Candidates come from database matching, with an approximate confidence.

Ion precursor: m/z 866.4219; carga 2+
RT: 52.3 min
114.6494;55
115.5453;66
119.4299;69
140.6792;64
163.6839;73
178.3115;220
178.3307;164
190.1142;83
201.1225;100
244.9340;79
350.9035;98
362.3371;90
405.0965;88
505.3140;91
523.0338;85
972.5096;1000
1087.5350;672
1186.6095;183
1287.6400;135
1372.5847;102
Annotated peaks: 972.51 is y9+, 1087.54 is y10+, 1186.61 is y11+, 1287.64 is y12+, 201.12 is b2+
Suggested sequence: ISDETVDPSSVNEALR
Match probability: 90%
Alternative assignments: none found
Elemental formula: C71H118N20O30
Matched intensity: 59%
Neutral mass: 1730.829 Da

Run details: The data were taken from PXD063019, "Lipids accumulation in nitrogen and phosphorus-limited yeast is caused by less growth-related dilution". Species listed for the study: Yarrowia lipolytica and Rhodotorula toruloides. Conditions of this sample: strain: IFO0880; material: cells; method: label-free data-dependent acquisition, Orbitrap Fusion Lumos. Digestion protease: trypsin. How were the ions fragmented? By HCD.